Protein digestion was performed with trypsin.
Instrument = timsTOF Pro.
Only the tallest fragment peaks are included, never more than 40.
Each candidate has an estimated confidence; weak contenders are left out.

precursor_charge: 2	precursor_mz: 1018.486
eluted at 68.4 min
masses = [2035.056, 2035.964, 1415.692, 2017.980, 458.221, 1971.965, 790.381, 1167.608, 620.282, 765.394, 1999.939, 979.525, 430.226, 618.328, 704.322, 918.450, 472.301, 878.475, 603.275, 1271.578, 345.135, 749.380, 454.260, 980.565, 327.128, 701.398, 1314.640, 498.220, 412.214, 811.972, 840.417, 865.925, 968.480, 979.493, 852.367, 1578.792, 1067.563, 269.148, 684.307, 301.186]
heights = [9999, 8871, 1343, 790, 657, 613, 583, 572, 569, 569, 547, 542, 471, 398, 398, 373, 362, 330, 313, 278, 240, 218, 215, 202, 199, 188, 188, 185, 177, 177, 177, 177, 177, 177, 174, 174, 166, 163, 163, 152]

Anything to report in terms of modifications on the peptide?
Yes. Mods: oxidation on M8 and oxidation on M14.

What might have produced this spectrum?
EASGLYTM[Oxidation]TSTLFM[Oxidation]QPVK (0.99)

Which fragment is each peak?
327.128 b4-H2O+, 345.135 b4+, 430.226 a5+, 454.260 y4-NH3+, 458.221 b5+, 603.275 b6-H2O+, 618.328 y5+, 701.398 y6-CH4SO+, 704.322 b7-H2O+, 765.394 y6+, 865.925 y15-H2O++, 878.475 y7+, 918.450 y16++, 979.525 y8+, 1167.608 y10+, 1271.578 b12+, 1314.640 y11+, 1415.692 y12+, 2035.964 precursor+

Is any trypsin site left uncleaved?
Zero missed sites.

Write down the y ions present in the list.
y5, y6, y7, y8, y10, y11, y12 and y16.

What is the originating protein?
Basal cell adhesion molecule isoform X1 (bcam, A0A6P6R5Z5, Carassius auratus), residues 204 to 221 (other genes whose proteins hold it: 3).

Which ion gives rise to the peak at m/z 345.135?
m/z 345.135 is b4+: the first 4 residues (EASG), charge 1+.